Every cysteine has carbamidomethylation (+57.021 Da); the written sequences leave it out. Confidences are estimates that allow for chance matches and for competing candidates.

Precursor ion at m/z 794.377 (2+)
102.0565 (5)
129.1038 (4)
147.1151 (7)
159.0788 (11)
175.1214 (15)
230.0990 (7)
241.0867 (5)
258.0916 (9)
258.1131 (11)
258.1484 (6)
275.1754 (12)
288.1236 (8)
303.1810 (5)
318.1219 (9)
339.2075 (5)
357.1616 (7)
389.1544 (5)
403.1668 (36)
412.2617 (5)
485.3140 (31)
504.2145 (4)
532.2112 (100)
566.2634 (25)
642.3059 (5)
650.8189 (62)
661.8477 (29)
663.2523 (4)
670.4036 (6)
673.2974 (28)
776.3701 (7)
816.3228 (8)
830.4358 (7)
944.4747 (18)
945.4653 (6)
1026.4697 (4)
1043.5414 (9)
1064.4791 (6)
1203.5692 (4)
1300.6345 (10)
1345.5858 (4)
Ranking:
1) TGEPCVNCGQPIQK, probability 0.99
Formula: C64H106N20O23S2
Cleavages seen: 10 of 13
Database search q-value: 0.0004
From protein: Formamidopyrimidine-DNA glycosylase (mutM, A0AAW9K5T7)
Protein positions: 245-258
Organism: Carnobacterium maltaromaticum
Order taken from the database: T1-G2, G9-Q10, P11-I12
What each peak is: 147.12 y1 | 275.18 y2 | 485.31 y4 | 670.40 y6 | 830.44 y7 | 944.47 y8 | 1043.54 y9 | 1203.57 y10 | 1300.63 y11 | 650.82 y11++ | 159.08 b2 | 288.12 b3 | 129.10 y1-H2O | 258.15 y2-NH3 | 642.31 y11-NH3++ | 339.21 QPI internal | 357.16 PCV internal | 102.06 immonium E

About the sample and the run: Experimental condition: material: bacterial cells; medium: meat simulation medium; time: exponential growth phase. Proteolysis was carried out with trypsin. Recorded with HCD fragmentation (instrument: Q Exactive HF-X).